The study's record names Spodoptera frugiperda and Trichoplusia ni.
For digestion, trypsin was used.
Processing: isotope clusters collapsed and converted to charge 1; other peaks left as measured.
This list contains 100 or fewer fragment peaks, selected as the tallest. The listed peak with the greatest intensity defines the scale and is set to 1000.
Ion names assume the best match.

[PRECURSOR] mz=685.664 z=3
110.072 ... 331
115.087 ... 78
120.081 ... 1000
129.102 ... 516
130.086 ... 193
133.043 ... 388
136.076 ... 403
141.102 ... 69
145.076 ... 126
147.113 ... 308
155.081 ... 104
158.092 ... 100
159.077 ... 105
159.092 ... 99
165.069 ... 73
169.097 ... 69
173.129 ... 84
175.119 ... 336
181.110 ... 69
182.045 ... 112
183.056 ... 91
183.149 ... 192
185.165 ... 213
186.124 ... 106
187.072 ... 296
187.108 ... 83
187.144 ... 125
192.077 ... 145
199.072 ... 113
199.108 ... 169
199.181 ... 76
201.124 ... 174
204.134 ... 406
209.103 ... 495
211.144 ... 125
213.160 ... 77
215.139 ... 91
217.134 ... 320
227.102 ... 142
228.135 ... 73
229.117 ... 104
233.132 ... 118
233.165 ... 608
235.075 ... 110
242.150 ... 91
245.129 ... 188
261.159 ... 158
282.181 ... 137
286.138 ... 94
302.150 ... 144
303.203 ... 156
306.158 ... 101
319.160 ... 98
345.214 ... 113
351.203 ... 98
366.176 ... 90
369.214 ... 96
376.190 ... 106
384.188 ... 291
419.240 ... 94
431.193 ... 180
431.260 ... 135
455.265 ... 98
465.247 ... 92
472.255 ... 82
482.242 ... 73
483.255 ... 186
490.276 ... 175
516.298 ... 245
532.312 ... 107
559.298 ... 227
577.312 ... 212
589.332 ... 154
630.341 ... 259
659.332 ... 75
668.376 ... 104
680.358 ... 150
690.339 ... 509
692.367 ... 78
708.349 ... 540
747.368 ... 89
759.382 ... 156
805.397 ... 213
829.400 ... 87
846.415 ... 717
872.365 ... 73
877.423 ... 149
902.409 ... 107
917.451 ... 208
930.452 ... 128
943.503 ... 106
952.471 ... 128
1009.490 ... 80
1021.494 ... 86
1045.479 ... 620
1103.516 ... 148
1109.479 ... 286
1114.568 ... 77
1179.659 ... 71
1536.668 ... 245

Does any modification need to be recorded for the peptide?
Yes. Modification entry: carbamidomethylation on C13.

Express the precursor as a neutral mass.
Take the m/z, subtract 1.00728, multiply what remains by 3, and you get 2053.970 Da.

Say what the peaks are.
110.072: imm(H) | 120.081: imm(F) | 129.102: y1-H2O | 130.086: y1-NH3 | 133.043: imm(C(cam)) | 147.113: y1 | 181.110: a2 | 186.124: y2-H2O | 187.108: y2-NH3 | 204.134: y2 | 209.103: b2 | 228.135: internal GAV | 282.181: internal PLA | 302.150: internal PFG | 303.203: y3 | 306.158: b3 | 369.214: internal PLAS | 384.188: internal PGTGA | 419.240: b4 | 431.193: internal PFGE | 431.260: y5 | 483.255: internal PGTGAV | 490.276: b5 | 532.312: y6 | 559.298: b6-H2O | 577.312: b6 | 589.332: y7 | 668.376: y8-H2O | 680.358: a7 | 690.339: b7-H2O | 708.349: b7 | 805.397: b8 | 846.415: y9 | 917.451: y10 | 952.471: b9 | 1009.490: b10 | 1103.516: y12

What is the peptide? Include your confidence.
AHPLASMPFGEAC(cam)PGTGAVGK, 99%

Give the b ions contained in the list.
b2, b3, b4, b5, b6, b7, b8, b9 and b10.

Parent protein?
Cytochrome P450 CYP49A1 transcript variant 1 (A0A5Q0TYS0, Spodoptera frugiperda), residues 476 to 496 (not unique: other genes encoding it, 2).